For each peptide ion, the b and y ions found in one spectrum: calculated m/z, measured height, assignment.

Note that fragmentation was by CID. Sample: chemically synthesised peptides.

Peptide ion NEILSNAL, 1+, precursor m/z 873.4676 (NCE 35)
357.177:18 <b3>
404.214:2 <y4>
470.261:17 <b4>
517.298:13 <y5>
557.293:7 <b5>
630.382:10 <y6>
671.336:8 <b6>
742.373:100 <b7>

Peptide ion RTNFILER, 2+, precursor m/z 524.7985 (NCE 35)
175.119:40 <y1>
304.162:4 <y2>
372.199:4 <b3>
373.221:2 <b6++>
417.246:6 <y3>
519.267:9 <b4>
530.330:4 <y4>
632.352:30 <b5>
677.398:9 <y5>
745.436:40 <b6>
791.441:12 <y6>
874.478:100 <b7>
892.489:32 <y7>

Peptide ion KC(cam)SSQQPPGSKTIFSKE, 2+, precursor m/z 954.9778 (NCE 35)
363.187:6 <y3>
457.213:1 <b8++>
463.197:2 <b4>
510.256:9 <y4>
529.240:2 <b10++>
591.255:9 <b5>
593.288:2 <b11++>
623.340:4 <y5>
643.812:2 <b12++>
659.854:2 <y12++>
700.354:2 <b13++>
719.314:38 <b6>
723.883:1 <y13++>
724.388:6 <y6>
767.399:2 <y14++>
773.888:7 <b14++>
810.915:5 <y15++>
816.367:8 <b7>
817.404:16 <b15++>
852.483:5 <y7>
881.451:92 <b16++>
890.930:36 <y16++>
913.420:6 <b8>
939.515:7 <y8>
970.441:4 <b9>
996.536:8 <y9>
1057.473:5 <b10>
1093.589:11 <y10>
1185.568:10 <b11>
1190.642:100 <y11>
1286.616:3 <b12>
1318.700:3 <y12>
1399.700:19 <b13>
1533.791:2 <y14>
1546.768:10 <b14>
1620.823:4 <y15>
1633.800:4 <b15>
1780.853:1 <y16>

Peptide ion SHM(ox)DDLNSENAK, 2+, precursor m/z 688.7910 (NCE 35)
225.098:33 <b2>
332.193:9 <y3>
358.139:2 <b6++>
372.134:11 <b3>
461.235:4 <y4>
487.161:4 <b4>
503.228:2 <y9++>
523.198:2 <b9++>
548.267:24 <y5>
602.188:37 <b5>
645.275:37 <y11++>
662.310:48 <y6>
715.272:7 <b6>
775.394:24 <y7>
829.315:15 <b7>
890.421:13 <y8>
916.346:7 <b8>
1005.448:43 <y9>
1045.389:7 <b9>
1152.484:100 <y10>
1230.469:9 <b11>

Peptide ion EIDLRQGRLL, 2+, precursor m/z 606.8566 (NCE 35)
245.186:2 <y2>
358.161:1 <b3>
371.738:11 <y6++>
428.280:100 <y7++>
458.309:5 <y4>
471.245:3 <b4>
484.767:12 <b8++>
485.793:13 <y8++>
541.309:28 <b9++>
542.335:17 <y9++>
586.367:10 <y5>
627.346:1 <b5>
742.468:1 <y6>

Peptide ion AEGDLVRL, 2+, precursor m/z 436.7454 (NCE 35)
201.087:39 <b2>
258.108:4 <b3>
288.203:20 <y2>
371.198:14 <b7++>
373.135:10 <b4>
387.271:20 <y3>
401.227:4 <y7++>
486.219:9 <b5>
500.355:15 <y4>
585.288:8 <b6>
615.382:6 <y5>
672.404:100 <y6>
741.389:5 <b7>

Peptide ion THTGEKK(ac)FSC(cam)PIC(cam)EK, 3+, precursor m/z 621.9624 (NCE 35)
239.114:22 <b2>
275.139:2 <y4++>
276.155:2 <y2>
323.665:1 <y5++>
340.162:5 <b3>
397.183:2 <b4>
403.680:6 <y6++>
412.717:3 <b7++>
436.186:4 <y3>
447.196:1 <y7++>
486.251:8 <b8++>
520.731:5 <y8++>
526.226:5 <b5>
529.767:6 <b9++>
549.270:4 <y4>
605.783:9 <y9++>
609.782:54 <b10++>
646.323:22 <y5>
654.321:3 <b6>
669.831:4 <y10++>
714.851:3 <b12++>
734.352:2 <y11++>
762.863:47 <y12++>
794.866:4 <b13++>
806.354:11 <y6>
813.387:100 <y13++>
859.387:8 <b14++>
881.916:1 <y14++>
893.386:13 <y7>
971.495:2 <b8>
1040.454:8 <y8>

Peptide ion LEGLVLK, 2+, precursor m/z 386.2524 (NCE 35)
147.113:2 <y1>
243.134:39 <b2>
260.197:2 <y2>
300.155:2 <b3>
359.265:2 <y3>
512.308:1 <b5>
529.371:100 <y5>
625.392:2 <b6>
658.413:18 <y6>

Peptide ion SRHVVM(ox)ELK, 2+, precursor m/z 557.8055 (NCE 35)
244.140:16 <b2>
260.197:49 <y2>
318.175:5 <y5++>
363.689:8 <b6++>
367.709:3 <y6++>
381.199:5 <b3>
389.239:3 <y3>
428.211:100 <b7++>
436.239:7 <y7++>
480.268:20 <b4>
484.753:52 <b8++>
514.289:16 <y8++>
536.275:51 <y4>
579.336:23 <b5>
635.343:15 <y5>
726.372:11 <b6>
734.412:3 <y6>
855.414:97 <b7>
871.471:28 <y7>
968.498:61 <b8>

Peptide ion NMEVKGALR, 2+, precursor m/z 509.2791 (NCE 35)
175.119:8 <y1>
246.091:46 <b2>
288.203:5 <y2>
322.216:8 <y6++>
359.240:8 <y3>
365.681:3 <b7++>
375.133:62 <b3>
386.737:26 <y7++>
416.262:100 <y4>
452.258:46 <y8++>
474.202:28 <b4>
544.357:82 <y5>
643.425:95 <y6>
730.355:3 <b7>
772.468:85 <y7>
843.439:8 <b8>

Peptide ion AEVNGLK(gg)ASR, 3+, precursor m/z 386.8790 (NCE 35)
175.119:4 <y1>
201.087:41 <b2>
262.151:8 <y2>
288.167:46 <y4++>
300.155:5 <b3>
333.188:30 <y3>
344.709:4 <y5++>
373.219:17 <y6++>
413.725:3 <b7++>
414.198:6 <b4>
430.241:16 <y7++>
449.243:2 <b8++>
471.220:56 <b5>
479.775:100 <y8++>
544.296:16 <y9++>
575.326:11 <y4>
584.304:6 <b6>
745.432:3 <y6>

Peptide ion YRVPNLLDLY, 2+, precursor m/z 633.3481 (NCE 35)
182.081:1 <y1>
295.165:10 <y2>
320.172:4 <b2>
410.192:5 <y3>
419.240:7 <b3>
428.756:3 <b7++>
486.269:24 <b8++>
523.276:4 <y4>
542.811:100 <b9++>
743.420:10 <b6>
847.456:6 <y7>
856.504:23 <b7>
946.524:4 <y8>
971.531:28 <b8>
1084.615:13 <b9>

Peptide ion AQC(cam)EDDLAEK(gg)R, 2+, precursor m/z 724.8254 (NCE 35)
360.134:9 <b3>
417.257:40 <y2>
489.176:4 <b4>
546.299:38 <y3>
604.203:10 <b5>
617.337:56 <y4>
625.278:100 <y9++>
689.307:7 <y10++>
730.421:16 <y5>
832.314:11 <b7>
845.448:23 <y6>
903.351:12 <b8>
960.474:28 <y7>
1032.394:11 <b9>
1089.517:25 <y8>
1249.548:40 <y9>
1274.532:9 <b10>

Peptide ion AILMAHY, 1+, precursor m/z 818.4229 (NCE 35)
298.213:3 <b3>
319.140:40 <y2>
390.177:14 <y3>
429.253:3 <b4>
500.290:11 <b5>
521.218:17 <y4>
634.302:19 <y5>
637.349:100 <b6>
747.386:2 <y6>